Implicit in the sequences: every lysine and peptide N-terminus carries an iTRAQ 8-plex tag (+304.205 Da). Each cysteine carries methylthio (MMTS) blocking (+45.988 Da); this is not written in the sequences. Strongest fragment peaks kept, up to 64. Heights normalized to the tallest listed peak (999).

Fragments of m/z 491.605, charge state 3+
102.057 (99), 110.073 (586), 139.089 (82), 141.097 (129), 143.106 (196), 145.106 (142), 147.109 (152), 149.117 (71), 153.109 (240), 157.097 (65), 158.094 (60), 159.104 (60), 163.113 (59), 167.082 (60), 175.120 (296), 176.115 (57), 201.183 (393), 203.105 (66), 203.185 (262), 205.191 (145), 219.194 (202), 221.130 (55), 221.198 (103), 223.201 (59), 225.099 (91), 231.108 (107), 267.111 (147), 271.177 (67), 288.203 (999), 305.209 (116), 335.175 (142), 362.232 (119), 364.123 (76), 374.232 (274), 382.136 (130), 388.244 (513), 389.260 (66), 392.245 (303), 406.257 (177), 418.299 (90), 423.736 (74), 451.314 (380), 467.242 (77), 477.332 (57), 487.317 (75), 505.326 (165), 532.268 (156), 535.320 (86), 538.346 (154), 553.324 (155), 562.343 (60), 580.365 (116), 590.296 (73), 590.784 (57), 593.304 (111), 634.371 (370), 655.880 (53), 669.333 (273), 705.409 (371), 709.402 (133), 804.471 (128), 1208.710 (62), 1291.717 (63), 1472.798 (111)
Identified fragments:
175.12,y1 +R
288.20,y2 +I
532.27,y4 +ED
669.33,y5 +H
335.18,y5 2+
392.25,b1 +S
505.33,b2 +I
634.37,b3 +E
705.41,b4 +A
804.47,b5 +V
593.30,b8 2+ +HED
158.09,y1-NH3
271.18,y2-NH3
487.32,b2-H2O
477.33,a2
1472.80,precursor
364.12,int HED-H2O
382.14,int HED
102.06,E immonium
110.07,H immonium
Peptide matches:
* SIEAVHEDIR 99%
Calculated monoisotopic mass: 1471.7938 Da
Intensity explained: 44%
Backbone bonds with an ion: 8 of 9
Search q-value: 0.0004
Taxon: Homo sapiens
Measured neutral mass: 1471.793 Da

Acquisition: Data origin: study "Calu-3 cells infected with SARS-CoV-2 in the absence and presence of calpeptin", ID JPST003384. Sample origin: Homo sapiens. Conditions of this sample: strain: Calu-3; material: cells. Enzyme: trypsin. The experiment used TripleTOF 5600 as its mass spectrometer.